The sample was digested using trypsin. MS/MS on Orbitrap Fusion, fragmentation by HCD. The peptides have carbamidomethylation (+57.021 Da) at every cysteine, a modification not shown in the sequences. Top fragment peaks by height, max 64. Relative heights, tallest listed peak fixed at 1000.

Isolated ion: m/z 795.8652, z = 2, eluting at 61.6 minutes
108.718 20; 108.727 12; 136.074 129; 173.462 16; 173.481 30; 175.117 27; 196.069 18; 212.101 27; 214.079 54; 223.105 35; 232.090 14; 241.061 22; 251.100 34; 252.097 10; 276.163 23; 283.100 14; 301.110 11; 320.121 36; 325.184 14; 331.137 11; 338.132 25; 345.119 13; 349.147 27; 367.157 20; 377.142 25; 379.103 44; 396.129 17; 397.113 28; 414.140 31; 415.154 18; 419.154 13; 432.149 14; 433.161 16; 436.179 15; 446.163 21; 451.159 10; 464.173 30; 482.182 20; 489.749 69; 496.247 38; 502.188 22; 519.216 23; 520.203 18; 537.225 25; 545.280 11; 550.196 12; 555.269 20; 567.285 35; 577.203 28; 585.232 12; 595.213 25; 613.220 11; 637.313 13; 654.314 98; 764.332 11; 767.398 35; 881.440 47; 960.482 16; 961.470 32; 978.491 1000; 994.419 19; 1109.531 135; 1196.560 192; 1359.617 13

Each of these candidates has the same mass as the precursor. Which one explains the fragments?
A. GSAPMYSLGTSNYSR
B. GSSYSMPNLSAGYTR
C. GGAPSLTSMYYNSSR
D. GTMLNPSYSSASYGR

Answer: B

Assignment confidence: 0.99
Peak annotations: y1 175.117; y2 276.163; y4 496.247; y5 567.285; y6 654.314; y7 767.398; y8 881.440; y9 978.491; y9²⁺ 489.749; y10 1109.531; y10²⁺ 555.269; y11 1196.560; y12 1359.617; b3 232.090; b5 482.182; b6 613.220; y9-H2O 960.482; y9-NH3 961.470; b3-H2O 214.079; b4-H2O 377.142; b5-H2O 464.173; b6-H2O 595.213; a6 585.232; int PN 212.101; int SY-CO 223.105; int SY 251.100; int SSY-H2O 320.121; int PNL 325.184; int SSY 338.132; immonium Y 136.074